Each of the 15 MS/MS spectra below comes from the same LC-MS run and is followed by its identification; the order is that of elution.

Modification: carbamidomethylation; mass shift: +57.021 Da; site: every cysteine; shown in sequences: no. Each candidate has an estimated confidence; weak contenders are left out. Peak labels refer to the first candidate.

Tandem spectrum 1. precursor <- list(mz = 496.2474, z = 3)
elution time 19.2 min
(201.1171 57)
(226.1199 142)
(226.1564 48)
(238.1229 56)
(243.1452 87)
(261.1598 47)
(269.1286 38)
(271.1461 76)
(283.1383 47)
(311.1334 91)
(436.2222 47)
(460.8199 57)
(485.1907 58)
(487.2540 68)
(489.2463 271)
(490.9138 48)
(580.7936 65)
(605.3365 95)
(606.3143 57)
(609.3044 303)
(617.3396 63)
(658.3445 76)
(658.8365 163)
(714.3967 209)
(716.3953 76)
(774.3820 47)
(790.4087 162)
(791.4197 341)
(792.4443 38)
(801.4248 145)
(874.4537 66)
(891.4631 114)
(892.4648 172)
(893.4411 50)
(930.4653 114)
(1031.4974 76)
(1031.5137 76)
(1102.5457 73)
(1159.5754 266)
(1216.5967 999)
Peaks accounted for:
mz,ion
261.1598,y(2)+ +NK
489.2463,y(4)+ +PM
617.3396,y(5)+ +K
714.3967,y(6)+ +P
801.4248,y(7)+ +S
930.4653,y(8)+ +E
1031.5137,y(9)+ +T
1102.5457,y(10)+ +A
1159.5754,y(11)+ +G
1216.5967,y(12)+ +G
658.3445,y(13)++ +V
311.1334,b(4)-NH3+
243.1452,a(3)+
Candidate: GNVGGATESPKPMNK
Confidence: secure, 99%
Monoisotopic mass: 1485.7246 Da

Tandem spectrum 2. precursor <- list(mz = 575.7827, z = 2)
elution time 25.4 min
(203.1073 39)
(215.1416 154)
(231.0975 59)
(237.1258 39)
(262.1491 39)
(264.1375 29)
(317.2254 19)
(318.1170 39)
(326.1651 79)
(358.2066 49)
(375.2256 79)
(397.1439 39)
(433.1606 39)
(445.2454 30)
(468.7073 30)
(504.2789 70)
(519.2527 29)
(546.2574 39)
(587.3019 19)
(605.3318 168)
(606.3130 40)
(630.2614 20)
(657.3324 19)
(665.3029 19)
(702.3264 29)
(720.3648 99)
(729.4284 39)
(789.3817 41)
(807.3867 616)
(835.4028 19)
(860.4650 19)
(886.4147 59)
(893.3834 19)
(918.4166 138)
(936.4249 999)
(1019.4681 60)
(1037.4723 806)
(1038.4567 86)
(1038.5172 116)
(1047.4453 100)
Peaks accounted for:
mz,ion
262.1491,y(2)+ +SR
504.2789,y(4)+ +EI
605.3318,y(5)+ +T
720.3648,y(6)+ +D
807.3867,y(7)+ +S
936.4249,y(8)+ +E
1037.4723,y(9)+ +T
215.1416,b(2)+ +IT
358.2066,y(3)-NH3+
789.3817,y(7)-H2O+
918.4166,y(8)-H2O+
1019.4681,y(9)-H2O+
326.1651,b(3)-H2O+
231.0975,internal TE
433.1606,internal TESD
Candidate: ITESDTEISR
Confidence: secure, 99%
Monoisotopic mass: 1149.5513 Da

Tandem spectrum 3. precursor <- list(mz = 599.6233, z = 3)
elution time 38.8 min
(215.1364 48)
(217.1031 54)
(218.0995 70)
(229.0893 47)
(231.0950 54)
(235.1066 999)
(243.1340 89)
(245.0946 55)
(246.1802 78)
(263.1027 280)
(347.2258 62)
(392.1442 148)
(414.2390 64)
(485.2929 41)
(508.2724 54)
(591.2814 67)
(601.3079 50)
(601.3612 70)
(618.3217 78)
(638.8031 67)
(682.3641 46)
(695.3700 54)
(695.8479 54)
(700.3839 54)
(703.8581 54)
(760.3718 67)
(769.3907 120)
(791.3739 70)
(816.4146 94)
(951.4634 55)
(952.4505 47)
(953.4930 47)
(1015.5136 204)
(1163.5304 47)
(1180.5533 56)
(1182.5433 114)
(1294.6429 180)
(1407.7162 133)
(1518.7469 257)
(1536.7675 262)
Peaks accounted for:
mz,ion
246.1802,y(2)+ +VK
347.2258,y(3)+ +T
951.4634,y(8)+
263.1027,b(2)+ +DF
392.1442,b(3)+ +E
618.3217,b(5)+ +II
245.0946,b(2)-H2O+
235.1066,a(2)+
215.1364,internal EI-CO
243.1340,internal EI
Candidate: DFEIINNHDNTHTVK
Confidence: probable, 90%
Monoisotopic mass: 1795.8489 Da

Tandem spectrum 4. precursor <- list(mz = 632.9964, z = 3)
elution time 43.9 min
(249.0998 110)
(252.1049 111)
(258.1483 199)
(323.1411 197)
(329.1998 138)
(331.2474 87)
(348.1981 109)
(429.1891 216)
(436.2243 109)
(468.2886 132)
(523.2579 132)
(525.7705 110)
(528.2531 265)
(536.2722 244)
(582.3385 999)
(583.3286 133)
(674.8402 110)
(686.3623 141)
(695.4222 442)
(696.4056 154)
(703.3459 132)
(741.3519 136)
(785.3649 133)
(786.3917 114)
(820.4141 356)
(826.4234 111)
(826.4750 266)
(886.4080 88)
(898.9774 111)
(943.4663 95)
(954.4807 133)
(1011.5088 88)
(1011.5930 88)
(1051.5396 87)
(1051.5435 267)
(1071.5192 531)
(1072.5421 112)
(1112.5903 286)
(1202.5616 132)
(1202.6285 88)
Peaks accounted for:
mz,ion
468.2886,y(4)+
582.3385,y(6)+ +GG
695.4222,y(7)+ +L
826.4750,y(8)+ +M
1112.5903,y(11)+ +TGQ
820.4141,y(15)++
258.1483,b(3)+ +TGV
943.4663,b(9)+
1071.5192,b(10)+ +Q
536.2722,b(10)++
1202.5616,b(11)+ +M
429.1891,internal YQH
Candidate: TGVYQHVTGQMLGGHAIK
Confidence: probable, 90%
Monoisotopic mass: 1895.9676 Da

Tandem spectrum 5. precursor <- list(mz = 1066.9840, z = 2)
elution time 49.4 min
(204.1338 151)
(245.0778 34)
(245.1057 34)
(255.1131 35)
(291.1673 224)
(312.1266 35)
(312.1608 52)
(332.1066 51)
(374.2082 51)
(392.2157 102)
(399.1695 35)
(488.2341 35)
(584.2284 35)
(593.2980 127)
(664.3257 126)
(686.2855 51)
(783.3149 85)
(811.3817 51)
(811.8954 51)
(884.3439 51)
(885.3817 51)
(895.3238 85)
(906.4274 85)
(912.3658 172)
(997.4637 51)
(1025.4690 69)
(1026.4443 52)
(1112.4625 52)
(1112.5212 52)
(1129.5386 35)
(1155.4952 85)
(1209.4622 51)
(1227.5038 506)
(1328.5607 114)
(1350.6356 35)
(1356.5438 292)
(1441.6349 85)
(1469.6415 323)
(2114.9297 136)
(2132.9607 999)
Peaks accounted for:
mz,ion
204.1338,y(2)+ +GK
291.1673,y(3)+ +S
392.2157,y(4)+ +T
593.2980,y(6)+ +SN
664.3257,y(7)+ +A
1350.6356,y(13)+
811.3817,y(15)++ +RD
783.3149,b(7)+
912.3658,b(8)+ +E
1025.4690,b(9)+ +L
1227.5038,b(11)+ +SD
1356.5438,b(12)+ +E
1469.6415,b(13)+ +L
374.2082,y(4)-H2O+
1328.5607,a(12)+
1441.6349,a(13)+
2132.9607,p+
245.0778,internal DE
332.1066,internal SDE
Candidate: [Gln->pyro-Glu]-QAEAERDELSDELASNTSGK
Confidence: secure, 99%
Monoisotopic mass: 2131.9505 Da

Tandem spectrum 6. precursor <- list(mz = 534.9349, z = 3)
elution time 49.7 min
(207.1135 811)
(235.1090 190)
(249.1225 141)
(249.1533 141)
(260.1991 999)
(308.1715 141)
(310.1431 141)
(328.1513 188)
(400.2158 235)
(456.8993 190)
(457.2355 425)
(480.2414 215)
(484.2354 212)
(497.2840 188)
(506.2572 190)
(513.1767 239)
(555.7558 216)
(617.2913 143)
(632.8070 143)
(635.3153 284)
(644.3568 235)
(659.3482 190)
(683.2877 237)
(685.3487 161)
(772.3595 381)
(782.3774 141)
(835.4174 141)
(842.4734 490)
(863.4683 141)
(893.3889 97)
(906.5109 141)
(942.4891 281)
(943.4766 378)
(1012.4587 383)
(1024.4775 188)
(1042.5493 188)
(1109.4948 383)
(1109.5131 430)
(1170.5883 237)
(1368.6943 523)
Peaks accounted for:
mz,ion
260.1991,y(2)+ +IK
506.2572,y(4)+ +MD
635.3153,y(5)+ +E
772.3595,y(6)+ +H
942.4891,y(8)+ +GL
1170.5883,y(10)+ +EV
1368.6943,y(12)+ +PT
456.8993,y(12)+++
235.1090,b(2)+ +YA
617.2913,y(5)-H2O+
207.1135,a(2)+
308.1715,internal GLH
310.1431,internal PTE-H2O
328.1513,internal PTE
513.1767,internal HEMD
Candidate: YAPTEVGLHEMDIK
Confidence: secure, 99%
Monoisotopic mass: 1601.7759 Da

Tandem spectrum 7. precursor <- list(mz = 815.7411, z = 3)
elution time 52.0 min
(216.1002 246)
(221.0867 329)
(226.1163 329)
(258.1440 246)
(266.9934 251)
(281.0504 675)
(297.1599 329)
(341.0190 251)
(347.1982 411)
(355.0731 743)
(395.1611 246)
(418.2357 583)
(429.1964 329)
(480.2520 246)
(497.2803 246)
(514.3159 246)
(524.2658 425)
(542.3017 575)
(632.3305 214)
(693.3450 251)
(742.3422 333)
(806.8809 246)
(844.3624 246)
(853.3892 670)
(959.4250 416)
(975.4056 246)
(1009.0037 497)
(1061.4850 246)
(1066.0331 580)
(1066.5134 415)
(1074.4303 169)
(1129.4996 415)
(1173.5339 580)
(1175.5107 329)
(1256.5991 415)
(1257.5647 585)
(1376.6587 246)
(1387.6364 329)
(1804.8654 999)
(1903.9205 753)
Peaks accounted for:
mz,ion
347.1982,y(3)+ +AEK
418.2357,y(4)+ +A
632.3305,y(6)+ +VD
1376.6587,y(13)+
853.3892,y(16)++ +ITD
1804.8654,y(17)+ +V
1903.9205,y(18)+ +V
1009.0037,y(19)++ +L
1066.0331,y(20)++ +N
542.3017,b(5)+
258.1440,y(2)-H2O+
297.1599,b(3)-H2O+
Candidate: VSQNLVVITDGRSDDDVVDAAEK
Confidence: probable, 90%
Monoisotopic mass: 2444.2031 Da

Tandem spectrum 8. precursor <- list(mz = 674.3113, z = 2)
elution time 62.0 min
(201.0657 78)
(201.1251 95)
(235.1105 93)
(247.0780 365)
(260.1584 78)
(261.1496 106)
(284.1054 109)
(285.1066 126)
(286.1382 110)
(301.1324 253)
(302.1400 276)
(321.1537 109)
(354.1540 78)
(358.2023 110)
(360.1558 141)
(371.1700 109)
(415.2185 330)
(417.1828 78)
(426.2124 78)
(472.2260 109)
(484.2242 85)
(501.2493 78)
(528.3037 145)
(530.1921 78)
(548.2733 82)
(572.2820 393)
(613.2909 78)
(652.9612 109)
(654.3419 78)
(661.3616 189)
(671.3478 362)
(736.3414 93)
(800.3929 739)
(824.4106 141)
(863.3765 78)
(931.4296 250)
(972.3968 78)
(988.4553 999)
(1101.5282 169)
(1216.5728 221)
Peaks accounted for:
mz,ion
501.2493,y(3)+ +YYR
572.2820,y(4)+ +A
671.3478,y(5)+ +V
800.3929,y(6)+ +E
931.4296,y(7)+ +M
988.4553,y(8)+ +G
1101.5282,y(9)+ +L
1216.5728,y(10)+ +D
247.0780,b(2)+ +MD
360.1558,b(3)+ +L
417.1828,b(4)+ +G
321.1537,y(2)-NH3+
484.2242,y(3)-NH3+
286.1382,internal DLG
Candidate: MDLGMEVAYYR
Confidence: probable, 90%
Monoisotopic mass: 1346.5999 Da

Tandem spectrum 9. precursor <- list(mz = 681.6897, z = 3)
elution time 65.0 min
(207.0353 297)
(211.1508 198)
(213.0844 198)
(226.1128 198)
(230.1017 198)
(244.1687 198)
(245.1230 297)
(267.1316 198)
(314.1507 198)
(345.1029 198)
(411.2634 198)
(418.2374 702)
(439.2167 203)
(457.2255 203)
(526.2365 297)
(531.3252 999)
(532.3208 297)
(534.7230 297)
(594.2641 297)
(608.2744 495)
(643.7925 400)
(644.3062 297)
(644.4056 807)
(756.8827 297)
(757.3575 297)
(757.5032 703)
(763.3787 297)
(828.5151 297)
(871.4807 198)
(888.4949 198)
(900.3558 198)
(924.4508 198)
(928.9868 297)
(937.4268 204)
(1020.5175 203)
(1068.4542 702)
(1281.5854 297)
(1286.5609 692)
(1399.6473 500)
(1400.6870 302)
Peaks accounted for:
mz,ion
418.2374,y(4)+
531.3252,y(5)+ +L
644.4056,y(6)+ +I
757.5032,y(7)+ +L
828.5151,y(8)+ +A
1068.4542,b(9)+
534.7230,b(9)++
608.2744,b(10)++ +F
1286.5609,b(11)+ +A
643.7925,b(11)++
1399.6473,b(12)+ +L
756.8827,b(13)++ +I
245.1230,y(2)-NH3+
345.1029,internal NDD
Candidate: KEEHLSNDDFALILGVSR
Confidence: probable, 90%
Monoisotopic mass: 2042.0433 Da

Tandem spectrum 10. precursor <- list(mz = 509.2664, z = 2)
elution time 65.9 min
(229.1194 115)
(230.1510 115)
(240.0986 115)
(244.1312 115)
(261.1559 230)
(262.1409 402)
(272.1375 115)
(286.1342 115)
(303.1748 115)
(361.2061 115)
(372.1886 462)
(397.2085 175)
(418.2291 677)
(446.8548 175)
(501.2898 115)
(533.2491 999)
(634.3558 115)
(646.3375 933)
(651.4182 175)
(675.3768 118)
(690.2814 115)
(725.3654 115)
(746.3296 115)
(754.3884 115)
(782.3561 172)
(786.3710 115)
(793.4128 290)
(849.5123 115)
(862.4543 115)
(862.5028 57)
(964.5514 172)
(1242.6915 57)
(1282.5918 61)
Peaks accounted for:
mz,ion
262.1409,y(2)+ +DK
361.2061,y(3)+ +V
418.2291,y(4)+ +G
533.2491,y(5)+ +D
646.3375,y(6)+ +L
793.4128,y(7)+ +F
397.2085,y(7)++
372.1886,b(3)+ +[Gln->pyro-Glu]-QIF
244.1312,y(2)-H2O+
229.1194,internal LD
Candidate: [Gln->pyro-Glu]-QIFLDGVDK
Confidence: secure, 99%
Monoisotopic mass: 1016.5179 Da

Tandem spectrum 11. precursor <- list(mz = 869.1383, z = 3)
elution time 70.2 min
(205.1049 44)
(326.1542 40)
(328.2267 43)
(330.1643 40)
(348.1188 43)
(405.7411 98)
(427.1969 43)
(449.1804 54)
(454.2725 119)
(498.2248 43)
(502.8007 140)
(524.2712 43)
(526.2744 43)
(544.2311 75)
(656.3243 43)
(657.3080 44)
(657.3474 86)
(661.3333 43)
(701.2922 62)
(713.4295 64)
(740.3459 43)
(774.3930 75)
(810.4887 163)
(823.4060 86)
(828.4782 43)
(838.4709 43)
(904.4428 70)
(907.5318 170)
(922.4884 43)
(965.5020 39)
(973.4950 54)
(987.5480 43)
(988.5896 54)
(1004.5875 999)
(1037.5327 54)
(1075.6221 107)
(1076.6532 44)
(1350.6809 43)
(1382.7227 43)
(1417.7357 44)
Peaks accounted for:
mz,ion
713.4295,y(6)+
810.4887,y(7)+ +P
405.7411,y(7)++
907.5318,y(8)+ +P
454.2725,y(8)++
1004.5875,y(9)+ +P
502.8007,y(9)++
1075.6221,y(10)+ +A
348.1188,b(3)+ +TMD
774.3930,b(7)+
973.4950,b(9)+ +AQ
987.5480,y(9)-NH3+
330.1643,internal DTL
Candidate: TMDTLLVAQSGTAGALAPPPPIQTVR
Confidence: probable, 90%
Monoisotopic mass: 2604.3945 Da

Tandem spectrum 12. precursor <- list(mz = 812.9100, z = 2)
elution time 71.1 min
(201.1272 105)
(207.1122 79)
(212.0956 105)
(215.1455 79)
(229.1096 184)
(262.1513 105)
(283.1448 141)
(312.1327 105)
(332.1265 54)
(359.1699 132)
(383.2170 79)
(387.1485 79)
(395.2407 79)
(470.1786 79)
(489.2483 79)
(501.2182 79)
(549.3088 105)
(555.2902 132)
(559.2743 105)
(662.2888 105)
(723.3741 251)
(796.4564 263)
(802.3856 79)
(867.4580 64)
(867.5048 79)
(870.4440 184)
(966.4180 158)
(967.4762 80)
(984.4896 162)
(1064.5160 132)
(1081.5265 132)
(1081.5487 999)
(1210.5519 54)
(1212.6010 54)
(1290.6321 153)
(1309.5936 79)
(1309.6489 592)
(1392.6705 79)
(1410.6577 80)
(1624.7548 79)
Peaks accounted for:
mz,ion
549.3088,y(4)+
723.3741,y(6)+ +SS
870.4440,y(7)+ +F
984.4896,y(8)+ +N
1081.5487,y(9)+ +P
1212.6010,y(10)+ +M
1309.6489,y(11)+ +P
1410.6577,y(12)+ +T
967.4762,y(8)-NH3+
1064.5160,y(9)-NH3+
1392.6705,y(12)-H2O+
359.1699,internal PNF
Candidate: ITTPMPNFSSFNLR
Confidence: secure, 99%
Monoisotopic mass: 1623.8079 Da

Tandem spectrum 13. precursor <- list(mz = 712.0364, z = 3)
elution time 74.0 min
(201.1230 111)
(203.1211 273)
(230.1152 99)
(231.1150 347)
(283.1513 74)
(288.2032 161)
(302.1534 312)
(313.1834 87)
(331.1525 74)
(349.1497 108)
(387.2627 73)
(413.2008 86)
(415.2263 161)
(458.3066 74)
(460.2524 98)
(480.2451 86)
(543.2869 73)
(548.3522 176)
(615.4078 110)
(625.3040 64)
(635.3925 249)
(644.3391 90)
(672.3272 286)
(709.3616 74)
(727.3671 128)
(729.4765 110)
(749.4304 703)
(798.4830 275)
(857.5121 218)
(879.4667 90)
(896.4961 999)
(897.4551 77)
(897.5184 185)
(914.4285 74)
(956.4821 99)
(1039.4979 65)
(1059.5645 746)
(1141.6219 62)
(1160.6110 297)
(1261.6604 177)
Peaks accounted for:
mz,ion
288.2032,y(2)+ +LR
548.3522,y(4)+ +FL
635.3925,y(5)+ +S
749.4304,y(6)+ +N
896.4961,y(7)+ +F
1059.5645,y(8)+ +Y
1160.6110,y(9)+ +T
1261.6604,y(10)+ +T
231.1150,b(2)+ +VM
302.1534,b(3)+ +A
543.2869,b(5)+ +LQ
644.3391,b(6)+ +T
879.4667,y(7)-NH3+
956.4821,b(9)-H2O+
203.1211,a(2)+
230.1152,internal QT
349.1497,internal FNS
Candidate: VMALQTTQTTYFNSFLLR
Confidence: secure, 99%
Monoisotopic mass: 2133.0929 Da
Taxon: Oncorhynchus mykiss

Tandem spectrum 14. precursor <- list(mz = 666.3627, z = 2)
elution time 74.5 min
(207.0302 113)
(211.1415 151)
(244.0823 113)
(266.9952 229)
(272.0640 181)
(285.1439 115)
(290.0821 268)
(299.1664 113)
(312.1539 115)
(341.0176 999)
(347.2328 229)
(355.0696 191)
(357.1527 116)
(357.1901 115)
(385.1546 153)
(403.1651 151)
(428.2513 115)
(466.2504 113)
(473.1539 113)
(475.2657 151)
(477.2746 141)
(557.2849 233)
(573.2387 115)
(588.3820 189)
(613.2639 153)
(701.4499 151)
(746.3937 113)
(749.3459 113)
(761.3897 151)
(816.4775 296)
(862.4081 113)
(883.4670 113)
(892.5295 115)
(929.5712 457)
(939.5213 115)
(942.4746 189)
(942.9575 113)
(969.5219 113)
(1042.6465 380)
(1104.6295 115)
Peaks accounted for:
mz,ion
347.2328,y(3)+ +SIK
588.3820,y(5)+ +IQ
701.4499,y(6)+ +L
816.4775,y(7)+ +D
929.5712,y(8)+ +L
1042.6465,y(9)+ +L
290.0821,b(2)+ +EC
403.1651,b(3)+ +L
385.1546,b(3)-H2O+
613.2639,b(5)-H2O+
Candidate: ECLLDLIQSIK
Confidence: secure, 99%
Monoisotopic mass: 1330.7166 Da
Taxon: Oncorhynchus mykiss

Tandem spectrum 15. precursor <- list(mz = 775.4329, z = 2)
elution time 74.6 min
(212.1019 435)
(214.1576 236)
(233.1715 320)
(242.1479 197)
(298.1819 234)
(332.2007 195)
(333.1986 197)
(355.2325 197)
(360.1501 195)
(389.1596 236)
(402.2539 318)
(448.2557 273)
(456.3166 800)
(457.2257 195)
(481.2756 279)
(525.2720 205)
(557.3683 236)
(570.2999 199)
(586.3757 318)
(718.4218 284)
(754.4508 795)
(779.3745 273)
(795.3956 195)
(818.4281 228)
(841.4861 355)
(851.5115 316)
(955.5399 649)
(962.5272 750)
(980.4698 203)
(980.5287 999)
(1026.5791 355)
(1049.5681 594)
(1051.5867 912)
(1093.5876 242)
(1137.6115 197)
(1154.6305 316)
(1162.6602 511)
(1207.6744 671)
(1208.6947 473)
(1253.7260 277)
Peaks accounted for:
mz,ion
456.3166,y(4)+
557.3683,y(5)+ +T
851.5115,y(7)+ +FF
980.5287,y(8)+ +E
1051.5867,y(9)+ +A
1207.6744,y(11)+ +GV
962.5272,y(8)-H2O+
212.1019,b(3)-H2O+
481.2756,b(6)-H2O+
Candidate: GTALGVAEFFTPVLK
Confidence: probable, 90%
Monoisotopic mass: 1548.8552 Da

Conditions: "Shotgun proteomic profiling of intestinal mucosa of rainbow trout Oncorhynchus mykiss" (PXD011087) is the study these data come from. organism=Oncorhynchus mykiss. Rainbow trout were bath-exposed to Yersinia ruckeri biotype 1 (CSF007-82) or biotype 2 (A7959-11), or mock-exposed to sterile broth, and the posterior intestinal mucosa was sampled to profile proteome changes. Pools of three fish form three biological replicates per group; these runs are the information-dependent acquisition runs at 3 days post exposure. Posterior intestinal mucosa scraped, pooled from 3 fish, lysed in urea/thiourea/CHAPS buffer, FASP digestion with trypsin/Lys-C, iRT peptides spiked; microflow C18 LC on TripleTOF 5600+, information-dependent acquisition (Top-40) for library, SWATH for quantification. Experimental condition: material: posterior intestinal mucosa; treatment: mock exposure (sterile tryptic soya broth); time: 3 days post exposure; extract: FASP tryptic digest. Peptides were produced with trypsin as the protease. Acquisition was done on TripleTOF 5600.